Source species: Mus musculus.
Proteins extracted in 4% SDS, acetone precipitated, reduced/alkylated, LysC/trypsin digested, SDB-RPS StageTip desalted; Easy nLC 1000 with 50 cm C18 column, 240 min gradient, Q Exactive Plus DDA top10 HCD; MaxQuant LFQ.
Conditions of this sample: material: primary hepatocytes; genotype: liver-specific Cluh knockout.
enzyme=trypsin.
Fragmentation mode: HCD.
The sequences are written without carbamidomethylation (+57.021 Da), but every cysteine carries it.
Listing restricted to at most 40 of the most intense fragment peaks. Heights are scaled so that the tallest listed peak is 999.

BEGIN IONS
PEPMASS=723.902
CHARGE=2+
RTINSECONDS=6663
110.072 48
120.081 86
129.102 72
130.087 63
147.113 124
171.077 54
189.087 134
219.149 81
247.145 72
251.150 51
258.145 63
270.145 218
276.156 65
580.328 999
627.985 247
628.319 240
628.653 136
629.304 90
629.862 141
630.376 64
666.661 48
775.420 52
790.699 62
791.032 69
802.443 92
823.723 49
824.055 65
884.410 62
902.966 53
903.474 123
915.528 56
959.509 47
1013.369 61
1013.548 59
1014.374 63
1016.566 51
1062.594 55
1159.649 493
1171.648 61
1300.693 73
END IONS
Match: TSVPFLGREALEK
ID confidence: confident, 99%
Lower-ranked matches: none
Calculated monoisotopic mass: 1445.7878 Da
Intensity explained: 60%
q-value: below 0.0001
Protein: Sarcosine dehydrogenase, mitochondrial (Sardh, Q99LB7)
Residues: 804-816
Species: Mus musculus
Neutral mass: 1445.789 Da
Order not shown by the fragments: T1-S2, G7-L11
Ion assignments: F immonium = 120.081, y1-H2O+ = 129.102, y1-NH3+ = 130.087, y1+ = 147.113, b2-H2O+ = 171.077, b2+ = 189.087, y2-H2O+ = 258.145, b3-H2O+ = 270.145, y2+ = 276.156, y10++ = 580.328, y11++ = 629.862, y7+ = 802.443, y8+ = 915.528, y9+ = 1062.594, y10+ = 1159.649, b11+ = 1171.648, b12+ = 1300.693